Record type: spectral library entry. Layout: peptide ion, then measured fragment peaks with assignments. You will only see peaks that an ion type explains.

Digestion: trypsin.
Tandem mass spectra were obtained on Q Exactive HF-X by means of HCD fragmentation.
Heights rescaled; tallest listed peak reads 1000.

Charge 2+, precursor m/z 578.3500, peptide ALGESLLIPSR
157.136:1000 = a2, 175.123:114 = y1, 185.131:476 = b2, 187.073:117 = int GE, 242.153:203 = b3, 274.106:97 = int GES, 359.208:800 = y3, 472.294:435 = y4,
585.380:541 = y5, 698.466:248 = y6, 785.498:556 = y7, 971.564:822 = y9
Assignment confidence: 99%

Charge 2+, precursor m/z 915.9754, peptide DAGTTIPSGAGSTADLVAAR
175.121:29 = y1, 242.116:22 = int PSG, 244.097:27 = b3, 313.155:33 = int PSGA, 317.198:32 = y3, 327.134:51 = b4-H2O, 345.145:48 = b4, 428.183:254 = b5-H2O,
446.194:63 = b5, 529.356:52 = y5, 531.286:39 = a6, 541.269:186 = b6-H2O, 559.281:61 = b6, 636.839:168 = y14++, 693.384:31 = y15++, 960.522:67 = y10,
1088.582:40 = y12, 1175.616:36 = y13, 1272.671:1000 = y14, 1385.756:35 = y15, 1486.804:21 = y16
Assignment confidence: 99%

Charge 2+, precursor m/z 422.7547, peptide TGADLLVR
131.083:357 = a2, 159.079:1000 = b2, 175.121:638 = y1, 274.192:190 = y2, 387.277:375 = y3, 500.362:585 = y4, 615.392:770 = y5, 686.429:620 = y6,
743.451:776 = y7
Assignment confidence: 99%

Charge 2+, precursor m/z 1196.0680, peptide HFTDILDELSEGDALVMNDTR
110.073:312 = immonium H, 175.121:120 = y1, 257.143:440 = a2, 276.170:757 = y2, 285.138:1000 = b2, 386.189:122 = b3, 501.215:418 = b4, 505.242:167 = y4,
586.306:181 = a5, 614.301:502 = b5, 636.285:466 = y5, 727.385:359 = b6, 735.356:263 = y6, 842.415:406 = b7, 848.439:130 = y7, 919.477:413 = y8,
971.456:287 = b8, 1084.547:325 = b9, 1091.531:372 = y10, 1187.074:600 = prec-H2O++, 1220.572:155 = y11, 1300.619:122 = b11, 1307.607:499 = y12, 1472.683:128 = b13,
1549.733:265 = y14, 1664.764:289 = y15, 1755.876:111 = b16, 1777.852:236 = y16
Assignment confidence: 90%

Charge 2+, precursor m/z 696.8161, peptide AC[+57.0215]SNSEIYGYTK
129.104:156 = y1-H2O, 133.045:139 = immonium C(cam), 136.078:227 = immonium Y, 147.115:193 = y1, 202.085:95 = int SN, 204.083:476 = a2, 230.153:90 = y2-H2O, 232.078:920 = b2,
248.073:77 = int C[+57.0215]S, 248.164:403 = y2, 265.122:103 = int YT, 319.111:102 = b3, 411.229:129 = y3, 468.252:522 = y4, 572.278:159 = y10-H2O++, 631.317:626 = y5,
744.403:310 = y6, 873.447:237 = y7, 960.479:340 = y8, 1057.504:68 = y9-NH3, 1074.525:282 = y9, 1143.551:99 = y10-H2O, 1144.532:158 = y10-NH3, 1161.557:1000 = y10
Assignment confidence: 99%